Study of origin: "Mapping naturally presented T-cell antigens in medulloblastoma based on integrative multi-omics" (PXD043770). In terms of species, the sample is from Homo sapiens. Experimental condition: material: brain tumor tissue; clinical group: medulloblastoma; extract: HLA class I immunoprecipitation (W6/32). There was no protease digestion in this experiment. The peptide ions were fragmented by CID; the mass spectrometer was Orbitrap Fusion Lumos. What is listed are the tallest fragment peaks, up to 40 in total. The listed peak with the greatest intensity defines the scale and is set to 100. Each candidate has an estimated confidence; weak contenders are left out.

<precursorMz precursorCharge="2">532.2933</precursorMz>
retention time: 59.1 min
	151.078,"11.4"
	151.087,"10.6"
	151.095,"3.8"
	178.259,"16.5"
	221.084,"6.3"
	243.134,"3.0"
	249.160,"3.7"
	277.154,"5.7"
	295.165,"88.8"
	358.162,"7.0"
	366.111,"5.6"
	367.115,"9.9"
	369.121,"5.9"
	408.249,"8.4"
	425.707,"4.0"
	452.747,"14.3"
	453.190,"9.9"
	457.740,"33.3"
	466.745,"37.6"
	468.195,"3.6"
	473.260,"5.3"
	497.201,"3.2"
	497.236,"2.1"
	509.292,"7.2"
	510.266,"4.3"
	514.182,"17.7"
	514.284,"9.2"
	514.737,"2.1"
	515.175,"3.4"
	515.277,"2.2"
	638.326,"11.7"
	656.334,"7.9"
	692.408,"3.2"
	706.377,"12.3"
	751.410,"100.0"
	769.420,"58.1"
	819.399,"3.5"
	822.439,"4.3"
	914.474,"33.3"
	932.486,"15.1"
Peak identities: {"295.165": "y2 +YL", "408.249": "y3 +I", "692.408": "y6 +RGA", "656.334": "b6", "769.420": "b7 +I", "932.486": "b8 +Y", "466.745": "b8++", "277.154": "y2-H2O", "510.266": "b4-H2O", "638.326": "b6-H2O", "751.410": "b7-H2O", "914.474": "b8-H2O", "457.740": "b8-H2O++", "243.134": "int. EL"}
Match: EELRGAIYL
Match probability: 99%
Not ruled out: none in contention
Chemical formula: C48H78N12O15 | Error: +1.0 ppm | Bond coverage: 4 of 8 | Organism: Homo sapiens | Observed mass: 1062.572 Da | Stretches of unproven order: E1-L3, R4-A6